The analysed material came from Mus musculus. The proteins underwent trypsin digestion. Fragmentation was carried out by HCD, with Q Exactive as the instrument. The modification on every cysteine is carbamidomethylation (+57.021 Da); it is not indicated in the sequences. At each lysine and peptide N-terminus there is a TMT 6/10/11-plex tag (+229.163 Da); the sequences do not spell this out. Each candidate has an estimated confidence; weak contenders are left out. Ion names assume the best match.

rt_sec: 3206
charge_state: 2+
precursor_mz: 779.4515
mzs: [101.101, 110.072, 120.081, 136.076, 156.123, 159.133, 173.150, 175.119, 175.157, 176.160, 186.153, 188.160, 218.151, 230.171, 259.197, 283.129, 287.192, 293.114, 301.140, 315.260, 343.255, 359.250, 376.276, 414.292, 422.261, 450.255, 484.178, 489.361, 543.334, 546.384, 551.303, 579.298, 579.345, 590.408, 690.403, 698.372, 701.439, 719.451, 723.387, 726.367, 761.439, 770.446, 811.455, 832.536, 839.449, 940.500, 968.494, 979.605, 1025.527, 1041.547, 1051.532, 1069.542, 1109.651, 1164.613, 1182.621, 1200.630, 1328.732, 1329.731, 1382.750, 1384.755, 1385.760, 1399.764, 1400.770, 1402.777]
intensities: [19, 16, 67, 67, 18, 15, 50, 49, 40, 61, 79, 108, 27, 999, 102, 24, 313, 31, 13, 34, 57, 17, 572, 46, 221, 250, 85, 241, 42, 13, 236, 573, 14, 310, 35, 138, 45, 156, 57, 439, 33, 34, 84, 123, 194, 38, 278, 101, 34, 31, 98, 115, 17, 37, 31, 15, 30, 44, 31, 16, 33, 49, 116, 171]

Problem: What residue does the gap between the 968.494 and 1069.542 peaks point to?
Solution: For a gap of 101.048, the match is threonine (T), with residue mass 101.048.

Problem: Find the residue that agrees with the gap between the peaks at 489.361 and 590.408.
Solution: A difference of 101.047 is observed; it matches threonine (T), residue mass 101.048.

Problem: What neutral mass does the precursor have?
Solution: 1556.888 Da, from (m/z − 1.00728) × 2.

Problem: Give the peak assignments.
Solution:
- 376.276: y1 +K
- 489.361: y2 +L
- 590.408: y3 +T
- 719.451: y4 +E
- 832.536: y5 +L
- 979.605: y6 +F
- 287.192: b1 +G
- 450.255: b2 +Y
- 579.298: b3 +E
- 726.367: b4 +F
- 839.449: b5 +L
- 968.494: b6 +E
- 1069.542: b7 +T
- 1182.621: b8 +L
- 359.250: y1-NH3
- 701.439: y4-H2O
- 1051.532: b7-H2O
- 1164.613: b8-H2O
- 259.197: a1
- 422.261: a2
- 551.303: a3
- 698.372: a4
- 811.455: a5
- 940.500: a6
- 1041.547: a7
- 770.446: precursor-H2O^2
- 293.114: YE internal
- 120.081: immonium F
- 136.076: immonium Y
- 230.171: tag ion

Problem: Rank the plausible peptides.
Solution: GYEFLETLK
Assignment confidence: confident

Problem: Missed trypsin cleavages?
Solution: Zero.

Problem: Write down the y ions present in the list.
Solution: y1, y2, y3, y4, y5 and y6.

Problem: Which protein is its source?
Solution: Calsequestrin-1 (Casq1, O09165), residues 296 to 304.

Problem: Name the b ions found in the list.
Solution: b1, b2, b3, b4, b5, b6, b7 and b8.